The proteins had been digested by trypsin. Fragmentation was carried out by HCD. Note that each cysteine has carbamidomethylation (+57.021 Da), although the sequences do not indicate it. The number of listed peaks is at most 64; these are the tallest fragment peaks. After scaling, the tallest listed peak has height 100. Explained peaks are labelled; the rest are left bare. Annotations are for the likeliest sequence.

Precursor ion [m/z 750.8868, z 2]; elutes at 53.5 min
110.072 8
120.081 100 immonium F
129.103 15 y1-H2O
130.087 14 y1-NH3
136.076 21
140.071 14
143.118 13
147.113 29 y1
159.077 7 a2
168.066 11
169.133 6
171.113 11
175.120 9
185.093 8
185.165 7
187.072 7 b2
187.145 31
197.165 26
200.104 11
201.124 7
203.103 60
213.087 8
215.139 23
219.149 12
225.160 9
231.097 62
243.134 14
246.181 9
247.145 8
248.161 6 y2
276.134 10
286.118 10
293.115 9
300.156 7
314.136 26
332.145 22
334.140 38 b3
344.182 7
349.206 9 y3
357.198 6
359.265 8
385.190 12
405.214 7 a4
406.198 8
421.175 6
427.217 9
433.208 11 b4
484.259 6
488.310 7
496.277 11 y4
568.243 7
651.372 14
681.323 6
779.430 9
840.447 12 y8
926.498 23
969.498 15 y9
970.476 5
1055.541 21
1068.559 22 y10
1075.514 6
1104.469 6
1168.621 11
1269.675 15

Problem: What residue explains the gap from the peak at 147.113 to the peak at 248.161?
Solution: The difference is 101.048, which corresponds to threonine (T), residue mass 101.048.

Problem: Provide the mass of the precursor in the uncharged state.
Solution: 1499.759 Da, from (m/z − 1.00728) × 2.

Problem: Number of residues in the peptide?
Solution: Its length is 14 residues.

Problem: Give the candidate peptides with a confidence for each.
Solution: ADFVVESTGVFTTK
Chance of being right: 99%
Alternative assignments: -
Probable second peptide in the scan: TETLEFQYELVK [z=2] - 231.10 b2; 246.18 y2; 332.15 b3; 359.27 y3; 488.31 y4; 651.37 y5; 779.43 y6; 926.50 y7; 1055.54 y8; 1168.62 y9; 1269.68 y10